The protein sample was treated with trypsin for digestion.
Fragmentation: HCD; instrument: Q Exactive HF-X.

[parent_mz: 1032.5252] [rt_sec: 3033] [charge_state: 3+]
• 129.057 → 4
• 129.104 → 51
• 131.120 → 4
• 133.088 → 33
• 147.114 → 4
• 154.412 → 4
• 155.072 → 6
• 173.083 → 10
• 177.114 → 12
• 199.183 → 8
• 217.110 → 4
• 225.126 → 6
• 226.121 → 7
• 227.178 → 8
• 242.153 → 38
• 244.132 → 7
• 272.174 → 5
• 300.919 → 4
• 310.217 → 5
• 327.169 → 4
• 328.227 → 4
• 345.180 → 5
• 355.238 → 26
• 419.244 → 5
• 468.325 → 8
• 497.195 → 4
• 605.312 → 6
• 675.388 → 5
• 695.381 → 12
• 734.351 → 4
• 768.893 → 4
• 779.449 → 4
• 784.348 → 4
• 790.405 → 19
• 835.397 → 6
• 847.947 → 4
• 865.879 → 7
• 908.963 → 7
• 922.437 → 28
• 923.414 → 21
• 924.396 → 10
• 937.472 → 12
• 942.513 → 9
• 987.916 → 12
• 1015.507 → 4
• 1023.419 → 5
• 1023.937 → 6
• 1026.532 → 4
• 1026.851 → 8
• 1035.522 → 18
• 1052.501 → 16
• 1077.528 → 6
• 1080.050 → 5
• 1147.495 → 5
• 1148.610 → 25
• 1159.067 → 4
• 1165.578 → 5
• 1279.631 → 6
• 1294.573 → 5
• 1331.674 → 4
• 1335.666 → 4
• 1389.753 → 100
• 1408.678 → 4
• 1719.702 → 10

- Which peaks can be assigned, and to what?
  y1-H2O 129.104
y1 147.114
a2 199.183
b2 227.178
y2-H2O 244.132
b3-H2O 310.217
b3 328.227
y14(2+) 768.893
b7 779.449
y8 790.405
b15(2+) 908.963
y9 937.472
b8 942.513
p-H2O(3+) 1026.532
p-NH3(3+) 1026.851
y10 1052.501
y19(2+) 1077.528
b18(2+) 1080.050
y20(2+) 1159.067
y11 1165.578
y12 1279.631
b11 1331.674
y13 1408.678

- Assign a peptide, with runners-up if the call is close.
  LLTVTNHYPYELDKENIDFPATTTGDK
ID confidence: 0.99

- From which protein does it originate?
  LTA synthase family protein (KII88_01735, A0AB35FXG1, Leuconostoc gelidum), residues 430 to 456.

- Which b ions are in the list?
  b2, b3, b7, b8, b11, b15 and b18.

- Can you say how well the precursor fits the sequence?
  Calculation gives m/z 1032.5118, hence an error of +13.0 ppm.